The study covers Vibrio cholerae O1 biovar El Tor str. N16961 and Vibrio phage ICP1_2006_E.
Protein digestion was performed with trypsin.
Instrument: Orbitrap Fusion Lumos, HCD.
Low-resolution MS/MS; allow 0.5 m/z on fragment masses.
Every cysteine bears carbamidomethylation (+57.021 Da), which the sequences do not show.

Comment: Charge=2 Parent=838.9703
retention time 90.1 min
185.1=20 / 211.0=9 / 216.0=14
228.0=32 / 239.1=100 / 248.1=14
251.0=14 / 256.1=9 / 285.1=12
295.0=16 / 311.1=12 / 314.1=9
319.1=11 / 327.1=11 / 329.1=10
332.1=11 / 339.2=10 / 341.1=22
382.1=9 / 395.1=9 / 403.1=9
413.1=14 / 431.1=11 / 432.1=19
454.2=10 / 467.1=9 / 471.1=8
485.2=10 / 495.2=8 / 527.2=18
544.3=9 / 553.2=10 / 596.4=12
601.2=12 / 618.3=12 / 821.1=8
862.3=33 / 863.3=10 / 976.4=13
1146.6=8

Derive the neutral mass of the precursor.
Using (m/z − 1.00728) × 2, the mass is 1675.926 Da.

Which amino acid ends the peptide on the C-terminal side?
Lysine (K).

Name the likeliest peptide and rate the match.
1. INTTTAVNPFSVLATK: confident, 99%

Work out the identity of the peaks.
  211.0 b2-17
  228.0 b2
  248.1 y2
  311.1 b3-18
  319.1 y3
  329.1 b3
  413.1 b4-17
  432.1 y4
  601.2 y6-17
  618.3 y6
  862.3 y8
  863.3 y8 iso1
  976.4 y9
  1146.6 y11 or b11